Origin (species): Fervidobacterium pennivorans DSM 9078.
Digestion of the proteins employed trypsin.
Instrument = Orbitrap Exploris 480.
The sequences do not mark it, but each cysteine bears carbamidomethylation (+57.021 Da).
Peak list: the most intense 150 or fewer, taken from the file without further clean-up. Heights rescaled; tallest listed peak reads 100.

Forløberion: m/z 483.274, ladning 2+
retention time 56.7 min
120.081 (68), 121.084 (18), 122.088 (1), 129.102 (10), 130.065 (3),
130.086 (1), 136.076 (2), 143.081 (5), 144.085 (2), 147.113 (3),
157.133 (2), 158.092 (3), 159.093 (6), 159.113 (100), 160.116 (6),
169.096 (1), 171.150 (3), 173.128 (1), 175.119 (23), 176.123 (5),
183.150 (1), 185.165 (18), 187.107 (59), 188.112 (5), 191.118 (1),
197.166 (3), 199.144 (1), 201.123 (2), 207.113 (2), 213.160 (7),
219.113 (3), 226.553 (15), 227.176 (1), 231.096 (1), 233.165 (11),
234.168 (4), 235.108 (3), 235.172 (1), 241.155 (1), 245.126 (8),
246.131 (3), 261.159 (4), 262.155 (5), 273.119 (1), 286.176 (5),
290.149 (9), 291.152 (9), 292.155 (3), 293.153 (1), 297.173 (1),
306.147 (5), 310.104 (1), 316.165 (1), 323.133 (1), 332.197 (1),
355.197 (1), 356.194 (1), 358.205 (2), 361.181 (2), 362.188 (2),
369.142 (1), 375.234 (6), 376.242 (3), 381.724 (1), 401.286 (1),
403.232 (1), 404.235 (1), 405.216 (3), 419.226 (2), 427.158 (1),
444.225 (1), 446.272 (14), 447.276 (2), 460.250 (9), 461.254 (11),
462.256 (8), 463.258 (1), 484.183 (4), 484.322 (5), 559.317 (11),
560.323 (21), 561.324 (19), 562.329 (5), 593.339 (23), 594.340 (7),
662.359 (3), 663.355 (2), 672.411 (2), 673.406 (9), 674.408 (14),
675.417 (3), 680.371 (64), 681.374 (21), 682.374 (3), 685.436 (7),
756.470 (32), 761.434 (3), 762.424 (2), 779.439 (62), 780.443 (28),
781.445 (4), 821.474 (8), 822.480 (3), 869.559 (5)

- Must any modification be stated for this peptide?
  The answer is no.

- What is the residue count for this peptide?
  Residue count: 9.

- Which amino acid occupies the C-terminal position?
  R, that is, arginine.

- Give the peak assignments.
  {"175.119": "y1", "375.234": "y3", "446.272": "y4", "593.339": "y5", "297.173": "y5²⁺", "680.371": "y6", "779.439": "y7", "187.107": "b2", "286.176": "b3", "158.092": "y1-NH3", "245.126": "y2-NH3", "358.205": "y3-NH3", "662.359": "y6-H2O", "761.434": "y7-H2O", "169.096": "b2-H2O", "355.197": "b4-H2O", "159.113": "a2", "171.150": "internal-VV-CO", "173.128": "internal-IS-CO", "191.118": "internal-FA-CO", "199.144": "internal-VV", "201.123": "internal-IS", "207.113": "internal-SF-CO", "219.113": "internal-FA", "235.108": "internal-SF", "306.147": "internal-SFA", "332.197": "internal-FAI", "419.226": "internal-SFAI", "120.081": "imm F", "121.084": "imm F iso1", "122.088": "imm F iso2", "160.116": "a2 iso1", "176.123": "y1 iso1", "188.112": "b2 iso1", "246.131": "y2-NH3 iso1", "447.276": "y4 iso1", "594.340": "y5 iso1", "681.374": "y6 iso1", "682.374": "y6 iso2", "780.443": "y7 iso1", "781.445": "y7 iso2"}

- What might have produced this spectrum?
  {"SVVSFAISR": "almost certain"}

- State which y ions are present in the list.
  y1, y3, y4, y5, y6 and y7.

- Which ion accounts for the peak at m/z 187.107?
  Ion b2 is the peak at m/z 187.107: the first 2 residues (SV), charge 1+.

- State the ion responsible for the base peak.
  m/z 159.113 is a2: the first 2 residues (SV), charge 1+, minus CO.

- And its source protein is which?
  P-loop-containing kinase (Ferpe_1470, H9UDE6), residues 224 to 232.